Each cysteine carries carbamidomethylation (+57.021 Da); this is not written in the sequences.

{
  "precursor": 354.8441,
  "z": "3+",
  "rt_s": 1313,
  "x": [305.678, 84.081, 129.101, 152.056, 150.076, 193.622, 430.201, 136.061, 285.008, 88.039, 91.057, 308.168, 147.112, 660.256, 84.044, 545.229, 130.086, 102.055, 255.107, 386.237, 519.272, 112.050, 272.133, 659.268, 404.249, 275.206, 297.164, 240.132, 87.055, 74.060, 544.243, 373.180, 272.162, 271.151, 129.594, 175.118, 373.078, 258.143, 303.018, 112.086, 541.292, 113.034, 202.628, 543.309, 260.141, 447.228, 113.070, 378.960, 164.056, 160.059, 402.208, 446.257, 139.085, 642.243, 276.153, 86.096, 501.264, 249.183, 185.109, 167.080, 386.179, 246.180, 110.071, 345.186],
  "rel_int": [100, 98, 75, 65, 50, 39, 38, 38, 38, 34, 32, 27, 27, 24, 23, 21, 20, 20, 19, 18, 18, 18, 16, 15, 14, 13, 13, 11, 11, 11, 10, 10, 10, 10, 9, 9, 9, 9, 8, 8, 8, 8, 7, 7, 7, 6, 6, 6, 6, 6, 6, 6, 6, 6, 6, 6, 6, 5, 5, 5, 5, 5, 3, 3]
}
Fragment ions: 74.060 = y1 2+, 84.044 = E-H2O immonium, 84.081 = K-NH3 immonium, 87.055 = N immonium, 88.039 = a1, 102.055 = E immonium, 112.086 = R-NH3 immonium, 129.101 = y1-H2O, 129.594 = y2-NH3 2+, 130.086 = y1-NH3, 147.112 = y1, 193.622 = y3-H2O 2+, 202.628 = y3 2+, 255.107 = b2-NH3, 260.141 = y4 2+, 272.133 = b2, 275.206 = y2, 345.186 = a3, 373.180 = b3, 386.237 = y3-H2O, 402.208 = a4, 404.249 = y3, 430.201 = b4, 501.264 = y4-H2O, 519.272 = y4, 544.243 = b5, 642.243 = b6-NH3, 659.268 = b6
Top hit: DRTGNDEKK (99%)
PTMs: none
Matched intensity: 49%
Backbone bonds with an ion: 7 of 8
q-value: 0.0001
Neutral mass: 1061.510 Da
Residues the ladder does not order: D1-R2

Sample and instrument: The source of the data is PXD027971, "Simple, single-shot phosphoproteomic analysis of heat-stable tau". The study covers Macaca mulatta and Rattus norvegicus. Digestion protease: trypsin. MS instrument: Q Exactive.